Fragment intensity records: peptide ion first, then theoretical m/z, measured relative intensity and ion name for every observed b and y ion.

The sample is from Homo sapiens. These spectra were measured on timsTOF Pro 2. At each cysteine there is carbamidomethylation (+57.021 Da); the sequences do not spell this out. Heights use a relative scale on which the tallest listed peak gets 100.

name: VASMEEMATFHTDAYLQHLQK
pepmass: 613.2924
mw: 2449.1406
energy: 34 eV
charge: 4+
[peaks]
picco 258.145 int. 41 b3,
picco 275.171 int. 100 y2,
picco 388.255 int. 30 y3,
picco 525.314 int. 31 y4,
picco 608.820 int. 23 y10++,
picco 653.373 int. 27 y5,
picco 677.349 int. 49 y11++,
picco 766.457 int. 19 y6,
picco 801.407 int. 23 y13++,
picco 836.926 int. 36 y14++,
picco 902.446 int. 31 y15++,
picco 929.520 int. 19 y7,
picco 950.396 int. 5 b9,
picco 1000.557 int. 26 y8,
picco 1216.632 int. 13 y10,
picco 1353.691 int. 17 y11

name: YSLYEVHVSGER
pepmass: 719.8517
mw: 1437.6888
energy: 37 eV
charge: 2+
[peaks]
picco 251.103 int. 69 b2,
picco 364.187 int. 39 b3,
picco 448.215 int. 43 y4,
picco 527.250 int. 63 b4,
picco 547.283 int. 26 y5,
picco 656.293 int. 100 b5,
picco 684.342 int. 20 y6,
picco 755.361 int. 54 b6,
picco 783.411 int. 53 y7,
picco 892.420 int. 21 b7,
picco 912.453 int. 62 y8,
picco 1075.517 int. 9 y9,
picco 1188.601 int. 21 y10,
picco 1264.584 int. 33 b11,
picco 1275.633 int. 10 y11

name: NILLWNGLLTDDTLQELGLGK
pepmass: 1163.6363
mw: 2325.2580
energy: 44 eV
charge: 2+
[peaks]
picco 317.218 int. 37 y3,
picco 341.218 int. 28 b3,
picco 374.240 int. 100 y4,
picco 454.302 int. 21 b4,
picco 487.324 int. 28 y5,
picco 616.366 int. 39 y6,
picco 640.382 int. 30 b5,
picco 744.425 int. 33 y7,
picco 754.425 int. 33 b6,
picco 811.446 int. 21 b7,
picco 924.530 int. 30 b8,
picco 1037.614 int. 18 b9,
picco 1138.662 int. 6 b10,
picco 1188.611 int. 20 y11,
picco 1289.658 int. 24 y12,
picco 1402.742 int. 5 y13,
picco 1572.848 int. 33 y15,
picco 1686.891 int. 16 y16

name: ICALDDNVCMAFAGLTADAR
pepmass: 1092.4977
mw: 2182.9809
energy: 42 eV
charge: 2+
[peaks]
picco 246.156 int. 55 y2,
picco 361.183 int. 51 y3,
picco 573.270 int. 16 b5,
picco 646.352 int. 39 y6,
picco 703.373 int. 100 y7,
picco 774.410 int. 34 y8,
picco 802.340 int. 42 b7,
picco 901.408 int. 61 b8,
picco 921.479 int. 45 y9,
picco 992.516 int. 23 y10,
picco 1123.556 int. 50 y11,
picco 1263.517 int. 39 b11,
picco 1283.587 int. 43 y12,
picco 1382.656 int. 27 y13,
picco 1611.725 int. 34 y15

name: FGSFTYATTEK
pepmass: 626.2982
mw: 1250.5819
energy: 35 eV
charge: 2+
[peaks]
picco 276.155 int. 10 y2,
picco 292.129 int. 52 b3,
picco 377.203 int. 54 y3,
picco 478.251 int. 100 y4,
picco 549.288 int. 90 y5,
picco 712.351 int. 75 y6,
picco 813.399 int. 51 y7,
picco 960.467 int. 53 y8,
picco 1047.499 int. 29 y9,
picco 1104.521 int. 38 y10,
picco 1105.484 int. 72 b10

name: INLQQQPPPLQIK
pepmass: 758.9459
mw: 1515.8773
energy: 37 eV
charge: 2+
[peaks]
picco 228.134 int. 84 b2,
picco 469.277 int. 100 b4,
picco 597.336 int. 33 b5,
picco 598.392 int. 57 y5,
picco 695.445 int. 68 y6,
picco 725.394 int. 50 b6,
picco 792.498 int. 35 y7,
picco 822.447 int. 13 b7,
picco 920.556 int. 17 y8,
picco 1048.615 int. 44 y9